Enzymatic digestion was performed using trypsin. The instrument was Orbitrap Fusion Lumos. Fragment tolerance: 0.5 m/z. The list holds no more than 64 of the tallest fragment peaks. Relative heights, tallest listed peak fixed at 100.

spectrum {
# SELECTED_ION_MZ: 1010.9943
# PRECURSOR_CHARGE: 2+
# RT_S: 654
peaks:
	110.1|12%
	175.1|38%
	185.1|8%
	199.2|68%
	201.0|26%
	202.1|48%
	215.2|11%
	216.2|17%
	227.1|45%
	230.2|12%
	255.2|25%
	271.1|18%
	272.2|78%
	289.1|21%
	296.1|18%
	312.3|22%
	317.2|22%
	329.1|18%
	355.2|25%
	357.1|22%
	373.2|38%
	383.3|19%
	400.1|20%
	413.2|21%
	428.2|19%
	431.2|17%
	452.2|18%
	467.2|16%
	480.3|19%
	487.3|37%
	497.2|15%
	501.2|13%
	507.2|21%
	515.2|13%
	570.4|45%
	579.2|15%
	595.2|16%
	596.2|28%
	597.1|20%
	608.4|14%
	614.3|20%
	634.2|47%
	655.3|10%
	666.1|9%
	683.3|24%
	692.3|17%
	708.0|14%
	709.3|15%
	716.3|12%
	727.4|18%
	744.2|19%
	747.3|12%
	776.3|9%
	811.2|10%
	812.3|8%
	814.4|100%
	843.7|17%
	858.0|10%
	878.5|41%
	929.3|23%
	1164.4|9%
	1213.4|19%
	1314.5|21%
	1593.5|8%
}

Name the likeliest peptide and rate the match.
LLSNSQTLGNDMLM(ox)NTPR
Confidence: very strong

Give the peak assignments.
175.1  y1
272.2  y2
373.2  y3
487.3  y4
634.2  y5
747.3  y6
878.5  y7
1164.4  y10
227.1  b2
428.2  b4
515.2  b5
255.2  y2-NH3
355.2  y3-H2O
296.1  b3-H2O
497.2  b5-H2O
727.4  b7-NH3
199.2  a2